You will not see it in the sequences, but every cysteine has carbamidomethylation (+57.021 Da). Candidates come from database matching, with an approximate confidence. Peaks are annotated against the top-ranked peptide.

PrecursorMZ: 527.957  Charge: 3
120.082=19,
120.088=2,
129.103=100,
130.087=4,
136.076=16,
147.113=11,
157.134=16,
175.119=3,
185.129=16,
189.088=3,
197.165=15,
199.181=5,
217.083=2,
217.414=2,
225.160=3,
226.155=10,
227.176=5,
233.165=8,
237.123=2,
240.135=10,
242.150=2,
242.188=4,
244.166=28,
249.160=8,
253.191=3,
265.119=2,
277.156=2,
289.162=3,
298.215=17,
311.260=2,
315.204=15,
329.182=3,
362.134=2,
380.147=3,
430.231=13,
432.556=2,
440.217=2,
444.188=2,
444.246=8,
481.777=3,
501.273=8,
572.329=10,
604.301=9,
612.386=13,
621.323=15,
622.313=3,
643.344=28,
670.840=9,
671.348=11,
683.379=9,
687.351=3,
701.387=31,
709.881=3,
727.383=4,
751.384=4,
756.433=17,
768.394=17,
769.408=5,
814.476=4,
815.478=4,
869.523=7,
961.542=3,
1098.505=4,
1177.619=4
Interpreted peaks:
147.113,y1 +K
244.166,y2 +P
315.204,y3 +A
444.246,y4 +E
701.387,y6 +EK
814.476,y7 +I
961.542,y8 +F
1177.619,y10 +TD
670.840,y11²⁺ +Y
727.383,y12²⁺ +I
242.188,b2 +KI
621.323,b5 +YTD
768.394,b6 +F
129.103,y1-H2O
130.087,y1-NH3
226.155,y2-H2O
683.379,y6-H2O
225.160,b2-NH3
604.301,b5-NH3
329.182,int. KEA
362.134,int. YTD-H2O
380.147,int. YTD
120.082,imm F
136.076,imm Y
671.348,y11²⁺+i
815.478,y7+i
Putative IDs:
* KIYTDFIEKEAPK [0.99]
Modifications: none | Share of listed intensity explained: 58% | Neutral mass: 1580.849 Da | Order not fixed by the main ion series: T4-D5, E8-K9

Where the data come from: Organism of origin: Homo sapiens. The peptides come from proteins digested with trypsin. How were the ions fragmented? By HCD.